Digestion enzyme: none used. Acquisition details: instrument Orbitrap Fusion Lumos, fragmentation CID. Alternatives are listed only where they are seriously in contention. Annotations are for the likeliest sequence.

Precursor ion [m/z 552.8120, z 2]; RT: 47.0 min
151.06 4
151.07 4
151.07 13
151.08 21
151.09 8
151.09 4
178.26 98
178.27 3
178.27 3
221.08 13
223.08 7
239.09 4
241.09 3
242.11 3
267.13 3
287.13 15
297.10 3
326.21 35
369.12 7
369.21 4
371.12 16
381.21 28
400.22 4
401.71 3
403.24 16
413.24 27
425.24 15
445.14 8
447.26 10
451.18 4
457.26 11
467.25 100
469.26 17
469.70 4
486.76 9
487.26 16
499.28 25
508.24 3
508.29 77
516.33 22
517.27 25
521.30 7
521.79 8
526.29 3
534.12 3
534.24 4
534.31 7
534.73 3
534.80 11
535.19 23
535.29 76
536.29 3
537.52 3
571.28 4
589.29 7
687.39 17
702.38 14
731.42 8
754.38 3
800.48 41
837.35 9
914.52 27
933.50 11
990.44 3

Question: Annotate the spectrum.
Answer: 589.29 y6; 702.38 y7; 403.24 b3; 516.33 b4; 687.39 b6; 800.48 b7; 914.52 b8; 508.29 b9(2+); 287.13 y3-18; 400.22 y4-18; 571.28 y6-18; 499.28 b9-18(2+)

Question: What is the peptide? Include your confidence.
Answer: RVFIGNLNTA 99%

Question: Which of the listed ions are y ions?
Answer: y6 and y7.

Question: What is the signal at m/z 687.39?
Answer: The peak at m/z 687.39 belongs to b6, i.e. the first 6 residues (RVFIGN), charge 1+.

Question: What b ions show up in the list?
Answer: b3, b4, b6, b7, b8 and b9.

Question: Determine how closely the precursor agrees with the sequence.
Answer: Using the theoretical m/z of 552.8116, one obtains an error of +0.6 ppm.